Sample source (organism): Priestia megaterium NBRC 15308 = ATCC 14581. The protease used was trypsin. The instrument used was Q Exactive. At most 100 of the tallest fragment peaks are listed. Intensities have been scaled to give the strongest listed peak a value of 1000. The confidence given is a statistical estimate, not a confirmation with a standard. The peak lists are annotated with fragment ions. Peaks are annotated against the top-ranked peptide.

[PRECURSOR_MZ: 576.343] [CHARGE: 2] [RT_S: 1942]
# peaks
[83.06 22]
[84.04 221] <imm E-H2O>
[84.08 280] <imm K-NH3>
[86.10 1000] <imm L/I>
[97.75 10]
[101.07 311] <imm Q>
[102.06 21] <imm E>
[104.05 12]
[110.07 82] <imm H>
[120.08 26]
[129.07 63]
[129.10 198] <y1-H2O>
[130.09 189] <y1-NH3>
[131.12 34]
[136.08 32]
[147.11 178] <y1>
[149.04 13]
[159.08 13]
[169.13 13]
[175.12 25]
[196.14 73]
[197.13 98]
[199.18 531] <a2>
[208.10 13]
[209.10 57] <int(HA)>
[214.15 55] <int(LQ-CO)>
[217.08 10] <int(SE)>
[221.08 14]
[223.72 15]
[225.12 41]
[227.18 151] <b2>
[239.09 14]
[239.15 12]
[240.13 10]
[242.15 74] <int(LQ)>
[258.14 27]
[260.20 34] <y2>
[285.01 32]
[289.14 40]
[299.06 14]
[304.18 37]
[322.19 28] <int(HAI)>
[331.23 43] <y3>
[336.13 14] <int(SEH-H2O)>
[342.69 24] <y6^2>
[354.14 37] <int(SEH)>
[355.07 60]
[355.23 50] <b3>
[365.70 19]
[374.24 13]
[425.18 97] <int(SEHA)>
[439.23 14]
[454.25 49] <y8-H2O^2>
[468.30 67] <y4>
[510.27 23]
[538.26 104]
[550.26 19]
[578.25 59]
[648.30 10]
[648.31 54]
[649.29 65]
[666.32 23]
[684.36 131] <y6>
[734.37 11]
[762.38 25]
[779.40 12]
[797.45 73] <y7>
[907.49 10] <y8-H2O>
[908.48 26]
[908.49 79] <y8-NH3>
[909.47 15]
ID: LLQISEHAIK (0.99)
Modified residues: none
Chemical formula: C52H90N14O15
Monoisotopic mass: 1150.6710 Da
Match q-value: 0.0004
Stretches of unproven order: S5-E6